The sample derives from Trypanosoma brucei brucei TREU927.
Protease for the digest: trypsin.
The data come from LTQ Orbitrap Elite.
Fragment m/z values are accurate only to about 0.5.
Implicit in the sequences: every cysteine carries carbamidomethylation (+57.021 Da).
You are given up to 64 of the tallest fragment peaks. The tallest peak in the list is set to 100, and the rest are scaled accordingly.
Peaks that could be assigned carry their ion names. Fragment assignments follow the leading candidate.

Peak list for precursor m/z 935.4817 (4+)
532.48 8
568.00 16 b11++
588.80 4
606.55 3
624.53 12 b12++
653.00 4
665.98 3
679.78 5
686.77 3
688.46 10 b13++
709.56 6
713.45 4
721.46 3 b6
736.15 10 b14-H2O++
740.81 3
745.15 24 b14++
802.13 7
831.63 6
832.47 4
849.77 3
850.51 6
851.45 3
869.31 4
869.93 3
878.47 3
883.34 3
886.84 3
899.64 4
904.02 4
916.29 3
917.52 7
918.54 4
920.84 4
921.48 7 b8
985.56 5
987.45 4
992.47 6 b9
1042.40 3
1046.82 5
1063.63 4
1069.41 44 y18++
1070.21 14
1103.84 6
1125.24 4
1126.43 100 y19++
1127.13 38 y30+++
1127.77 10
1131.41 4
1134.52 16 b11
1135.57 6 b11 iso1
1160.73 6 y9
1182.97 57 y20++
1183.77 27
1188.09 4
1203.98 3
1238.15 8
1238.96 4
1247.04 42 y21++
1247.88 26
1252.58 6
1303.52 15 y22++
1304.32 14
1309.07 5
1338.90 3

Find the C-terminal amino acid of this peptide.
Arginine, written R.

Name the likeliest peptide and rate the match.
GRFNMDEAAAALQLNPAYAAALYRPLNYTFHIR
Chance of being right: 0.99

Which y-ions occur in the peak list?
y9, y18, y19, y20, y21, y22 and y30.

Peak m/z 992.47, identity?
m/z: 992.47 | Ion: b9 | Description: the first 9 residues (GRFNMDEAA), charge 1+

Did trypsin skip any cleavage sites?
Yes, 1; the enzyme did not cut after R2.